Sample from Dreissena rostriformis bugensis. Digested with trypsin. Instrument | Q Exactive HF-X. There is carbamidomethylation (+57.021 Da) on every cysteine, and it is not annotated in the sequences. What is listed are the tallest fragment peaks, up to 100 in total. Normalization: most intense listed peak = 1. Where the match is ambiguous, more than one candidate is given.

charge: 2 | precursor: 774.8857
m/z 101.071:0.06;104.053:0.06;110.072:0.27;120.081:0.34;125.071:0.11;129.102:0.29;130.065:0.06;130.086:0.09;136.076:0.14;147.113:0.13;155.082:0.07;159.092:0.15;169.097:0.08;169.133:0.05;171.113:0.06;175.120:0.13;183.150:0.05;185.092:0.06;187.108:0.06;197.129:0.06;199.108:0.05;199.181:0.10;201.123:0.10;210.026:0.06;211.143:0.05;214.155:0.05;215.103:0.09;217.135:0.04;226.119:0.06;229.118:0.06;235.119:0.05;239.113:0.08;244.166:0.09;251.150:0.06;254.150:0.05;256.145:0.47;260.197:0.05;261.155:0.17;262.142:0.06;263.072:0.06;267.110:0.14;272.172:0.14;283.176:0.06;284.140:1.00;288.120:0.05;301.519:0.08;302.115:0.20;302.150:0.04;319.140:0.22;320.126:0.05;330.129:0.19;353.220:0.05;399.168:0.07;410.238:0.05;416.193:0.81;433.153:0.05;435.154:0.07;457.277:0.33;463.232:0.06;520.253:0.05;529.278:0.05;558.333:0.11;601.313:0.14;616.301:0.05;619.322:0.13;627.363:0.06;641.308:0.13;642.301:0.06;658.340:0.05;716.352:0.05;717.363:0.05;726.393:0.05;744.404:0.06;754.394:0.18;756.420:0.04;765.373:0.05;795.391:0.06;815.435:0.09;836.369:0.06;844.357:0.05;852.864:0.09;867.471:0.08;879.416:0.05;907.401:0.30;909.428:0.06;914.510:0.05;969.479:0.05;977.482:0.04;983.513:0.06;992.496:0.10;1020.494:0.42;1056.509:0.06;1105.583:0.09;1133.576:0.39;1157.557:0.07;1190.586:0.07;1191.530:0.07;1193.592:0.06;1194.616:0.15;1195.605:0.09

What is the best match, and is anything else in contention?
{"HEPVGVCGAIIPWN": "high"}

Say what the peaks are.
319.140 y_2, 416.193 y_3, 529.278 y_4, 267.110 b_2, 463.232 b_4, 520.253 b_5, 619.322 b_6, 836.369 b_8, 907.401 b_9, 1020.494 b_10, 1133.576 b_11, 302.115 y_2-17, 399.168 y_3-17, 601.313 b_6-18, 239.113 a_2, 879.416 a_9, 992.496 a_10, 1105.583 a_11, 254.150 PVG internal, 353.220 PVGV internal, 110.072 imm. H, 159.092 imm. W

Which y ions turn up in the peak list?
y2, y3 and y4.

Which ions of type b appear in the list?
b2, b4, b5, b6, b8, b9, b10 and b11.